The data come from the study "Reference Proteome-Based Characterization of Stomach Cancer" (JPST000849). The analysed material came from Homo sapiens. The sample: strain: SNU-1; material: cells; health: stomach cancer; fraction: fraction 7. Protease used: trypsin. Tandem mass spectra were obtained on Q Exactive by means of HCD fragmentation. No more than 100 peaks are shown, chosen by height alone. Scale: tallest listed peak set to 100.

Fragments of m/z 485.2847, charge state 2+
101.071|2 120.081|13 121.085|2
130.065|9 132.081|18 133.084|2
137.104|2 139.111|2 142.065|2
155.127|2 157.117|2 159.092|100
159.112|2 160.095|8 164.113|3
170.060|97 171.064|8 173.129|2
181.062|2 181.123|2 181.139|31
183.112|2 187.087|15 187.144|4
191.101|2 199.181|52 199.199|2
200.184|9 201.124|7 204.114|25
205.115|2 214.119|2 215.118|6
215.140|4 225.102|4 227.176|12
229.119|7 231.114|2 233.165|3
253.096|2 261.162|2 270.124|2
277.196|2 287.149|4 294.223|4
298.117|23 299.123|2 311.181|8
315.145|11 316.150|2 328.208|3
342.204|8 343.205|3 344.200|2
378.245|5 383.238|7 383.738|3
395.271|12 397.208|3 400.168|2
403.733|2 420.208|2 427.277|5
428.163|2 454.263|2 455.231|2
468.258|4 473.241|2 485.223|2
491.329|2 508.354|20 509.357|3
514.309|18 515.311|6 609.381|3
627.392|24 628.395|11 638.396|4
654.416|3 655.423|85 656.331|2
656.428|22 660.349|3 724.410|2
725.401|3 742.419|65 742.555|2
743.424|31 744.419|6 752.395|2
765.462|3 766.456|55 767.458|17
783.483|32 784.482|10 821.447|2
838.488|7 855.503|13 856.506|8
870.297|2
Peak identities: Q immonium at 101.07 | F immonium at 120.08 | F immonium 13C at 121.09 | W immonium at 159.09 | W immonium 13C at 160.10 | y1-NH3+ at 164.11 | y1+ at 181.14 | internal LT-CO at 187.14 | internal LT at 215.14 | internal FL-CO at 233.17 | internal FL at 261.16 | y2-NH3+ at 277.20 | a2+ at 287.15 | y2+ at 294.22 | b2-NH3+ at 298.12 | b2-NH3+ 13C at 299.12 | b2+ at 315.15 | b2+ 13C at 316.15 | y3-NH3+ at 378.25 | y6-H2O++ at 383.24 | y6-H2O++ 13C at 383.74 | y3+ at 395.27 | y4-NH3+ at 491.33 | y4+ at 508.35 | y4+ 13C at 509.36 | y5-NH3+ at 638.40 | y5+ at 655.42 | y5+ 13C at 656.43 | y6-NH3+ at 766.46 | y6-NH3+ 13C at 767.46 | y6+ at 783.48 | y6+ 13C at 784.48
Best match: WQFLTLR[Label:13C(6)]
Match confidence: very high
Chemical formula: C41[13C]6H70N12O10; Mass error: +1.0 ppm; Intensity explained: 47%; Backbone bonds with an ion: 6 of 6; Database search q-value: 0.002; From protein: Leucine--tRNA ligase, cytoplasmic (LARS1, Q9P2J5); Organism: Homo sapiens; Neutral mass: 968.555 Da